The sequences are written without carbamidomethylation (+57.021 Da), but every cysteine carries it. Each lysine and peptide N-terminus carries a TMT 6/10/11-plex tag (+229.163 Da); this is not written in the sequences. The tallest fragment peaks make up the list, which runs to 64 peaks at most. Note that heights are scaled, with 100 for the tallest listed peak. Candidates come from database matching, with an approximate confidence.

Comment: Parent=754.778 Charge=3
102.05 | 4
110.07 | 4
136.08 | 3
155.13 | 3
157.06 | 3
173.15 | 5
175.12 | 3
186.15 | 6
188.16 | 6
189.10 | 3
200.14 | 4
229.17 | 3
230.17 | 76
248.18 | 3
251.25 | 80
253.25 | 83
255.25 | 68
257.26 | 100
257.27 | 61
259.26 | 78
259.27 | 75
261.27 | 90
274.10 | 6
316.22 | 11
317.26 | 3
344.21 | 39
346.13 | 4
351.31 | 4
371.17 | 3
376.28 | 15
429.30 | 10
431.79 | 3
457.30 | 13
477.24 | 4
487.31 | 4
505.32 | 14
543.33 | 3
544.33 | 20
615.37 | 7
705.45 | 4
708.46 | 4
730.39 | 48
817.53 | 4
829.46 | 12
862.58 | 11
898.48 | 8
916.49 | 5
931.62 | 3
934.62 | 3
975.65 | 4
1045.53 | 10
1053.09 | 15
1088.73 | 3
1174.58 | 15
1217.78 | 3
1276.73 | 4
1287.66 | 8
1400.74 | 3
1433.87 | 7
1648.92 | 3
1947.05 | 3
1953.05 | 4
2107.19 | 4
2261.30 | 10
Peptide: NLSADVSEELLKEK, firm, 99%
Molecular formula: C91[13C]12H175N20[15N]3O32
Theoretical neutral mass: 2261.3087 Da
Intensity explained: 32%
Taxon: Mytilus galloprovincialis
Observed mass: 2261.312 Da
Assignments: 102.05 imm E; 230.17 intact tag; 274.10 int. SAD; 316.22 a1; 344.21 b1; 346.13 int. SEE; 376.28 y1; 429.30 a2; 431.79 y3++; 457.30 b2; 487.31 y2-H2O; 505.32 y2; 544.33 b3; 615.37 b4; 730.39 b5; 829.46 b6; 862.58 y3; 898.48 b7-H2O; 916.49 b7; 975.65 y4; 1045.53 b8; 1088.73 y5; 1174.58 b9; 1217.78 y6; 1287.66 b10; 1400.74 b11; 1433.87 y8

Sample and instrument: Sample source (organism): Mytilus galloprovincialis. Sample conditions: material: oocytes; multiplexed conditions: seawater control, DMSO 1.5 M, ethylene glycol 1.5 M, each cryoprotectant with flash freezing or monitored slow freezing; fraction: 4. The proteins underwent trypsin digestion. MS instrument: LTQ Orbitrap Elite.